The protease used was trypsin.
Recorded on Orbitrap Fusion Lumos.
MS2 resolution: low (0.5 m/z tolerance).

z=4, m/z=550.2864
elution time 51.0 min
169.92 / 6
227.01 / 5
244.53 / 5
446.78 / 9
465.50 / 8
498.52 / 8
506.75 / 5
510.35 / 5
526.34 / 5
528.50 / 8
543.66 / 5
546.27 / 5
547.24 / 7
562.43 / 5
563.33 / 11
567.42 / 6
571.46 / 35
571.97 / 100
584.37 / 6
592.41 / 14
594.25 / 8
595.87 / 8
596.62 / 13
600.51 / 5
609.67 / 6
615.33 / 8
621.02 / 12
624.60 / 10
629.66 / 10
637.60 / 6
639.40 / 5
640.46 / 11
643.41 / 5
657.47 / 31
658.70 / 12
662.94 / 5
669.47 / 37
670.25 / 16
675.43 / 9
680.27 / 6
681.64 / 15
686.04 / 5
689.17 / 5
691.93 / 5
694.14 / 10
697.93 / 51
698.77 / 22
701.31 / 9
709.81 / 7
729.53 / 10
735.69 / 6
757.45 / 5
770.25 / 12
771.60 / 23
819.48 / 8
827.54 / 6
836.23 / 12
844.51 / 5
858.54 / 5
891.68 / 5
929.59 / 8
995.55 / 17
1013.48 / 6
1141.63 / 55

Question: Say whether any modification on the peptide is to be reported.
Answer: No modification to report.

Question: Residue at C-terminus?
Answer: Lysine, i.e. K.

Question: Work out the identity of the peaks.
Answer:
| m/z | ion |
|---|---|
| 757.45 | y5 |
| 929.59 | y7 +TA |
| 465.50 | y7^2+ |
| 1141.63 | y9 +PD |
| 571.46 | y9^2+ |
| 621.02 | y10^2+ +V |
| 669.47 | y11^2+ +P |
| 446.78 | y11^3+ |
| 697.93 | y12^2+ +G |
| 771.60 | y13^2+ +F |
| 836.23 | y14^2+ +E |
| 657.47 | b6 |
| 686.04 | b13^2+ |
| 584.37 | y4-NH3 |
| 510.35 | b5-H2O |
| 639.40 | b6-H2O |

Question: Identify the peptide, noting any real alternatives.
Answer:
1. NALTQEFGPVPDTARYYKK, 99%

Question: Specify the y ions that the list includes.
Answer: y5, y7, y9, y10, y11, y12, y13 and y14.